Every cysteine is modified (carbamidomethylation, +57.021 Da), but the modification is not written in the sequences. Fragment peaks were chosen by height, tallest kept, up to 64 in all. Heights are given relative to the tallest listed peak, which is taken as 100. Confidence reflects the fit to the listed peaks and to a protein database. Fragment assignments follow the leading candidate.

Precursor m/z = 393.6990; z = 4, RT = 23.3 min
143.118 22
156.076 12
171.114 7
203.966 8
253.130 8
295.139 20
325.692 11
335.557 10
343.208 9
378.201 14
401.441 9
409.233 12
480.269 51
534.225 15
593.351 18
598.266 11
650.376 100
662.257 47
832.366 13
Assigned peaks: {"156.08": "y1", "253.13": "y2", "409.23": "y3", "480.27": "y4", "593.35": "y5", "650.38": "y6", "325.69": "y6^2", "534.23": "b4", "143.12": "int. GL-CO", "171.11": "int. GL"}
Candidates:
- FDRDM[Oxidation]AGLGLARPH: 99%
Mods: oxidation on M5 | Theoretical neutral mass: 1570.7674 Da | Error: -0.3 ppm | Matched intensity: 65% | Protein match: L-cysteine:1D-myo-inositol 2-amino-2-deoxy-alpha-D-glucopyranoside ligase (mshC, A0A0D8FY50) | Species: Ferrimicrobium acidiphilum | Specificity: one end was not made by the enzyme

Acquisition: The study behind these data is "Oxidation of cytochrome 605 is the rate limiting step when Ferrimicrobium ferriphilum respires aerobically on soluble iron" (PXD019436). The origin of the sample is Ferrimicrobium acidiphilum DSM 19497. The enzyme used for digestion was trypsin. Acquisition: HCD on Orbitrap Fusion.